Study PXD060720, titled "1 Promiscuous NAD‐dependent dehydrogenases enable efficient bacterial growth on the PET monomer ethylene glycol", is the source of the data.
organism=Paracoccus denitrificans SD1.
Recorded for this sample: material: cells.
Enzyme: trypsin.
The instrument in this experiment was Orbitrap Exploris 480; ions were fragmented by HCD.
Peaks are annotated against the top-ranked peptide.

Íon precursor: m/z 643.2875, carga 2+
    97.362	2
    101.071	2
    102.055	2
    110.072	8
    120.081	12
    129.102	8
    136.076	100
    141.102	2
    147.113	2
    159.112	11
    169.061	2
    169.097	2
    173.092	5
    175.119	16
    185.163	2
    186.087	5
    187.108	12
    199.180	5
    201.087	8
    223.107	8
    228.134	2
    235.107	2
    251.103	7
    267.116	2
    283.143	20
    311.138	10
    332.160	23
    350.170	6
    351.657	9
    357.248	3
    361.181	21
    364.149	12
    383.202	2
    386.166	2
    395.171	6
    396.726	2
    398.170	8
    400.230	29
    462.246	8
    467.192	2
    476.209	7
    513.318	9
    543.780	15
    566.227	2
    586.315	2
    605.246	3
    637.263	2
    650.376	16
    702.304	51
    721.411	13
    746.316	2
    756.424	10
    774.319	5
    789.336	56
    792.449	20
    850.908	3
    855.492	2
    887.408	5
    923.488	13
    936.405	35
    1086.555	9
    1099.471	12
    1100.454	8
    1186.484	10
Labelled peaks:
- y1, 175.119
- y3, 361.181
- y4, 476.209
- y5, 605.246
- y6, 702.304
- y6 2+, 351.657
- y7, 789.336
- y7 2+, 395.171
- y8, 936.405
- y9, 1099.471
- y10, 1186.484
- b2, 187.108
- b3, 350.170
- y7-H2O 2+, 386.166
- b2-H2O, 169.097
- b3-H2O, 332.160
- a2, 159.112
- int(SY-CO), 223.107
- int(FS), 235.107
- int(SY), 251.103
- int(YF-CO), 283.143
- int(YF), 311.138
- int(SYF), 398.170
- E immonium, 102.055
- F immonium, 120.081
- Y immonium, 136.076
Best match: VSYFSPEN[Deamidated]GER
Confidence in the match: near certain, 99%
Modifications: deamidation on N8 | Calculated mass: 1284.5622 Da | Bond coverage: 9 of 10 | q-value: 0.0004 | Precursor neutral mass: 1284.560 Da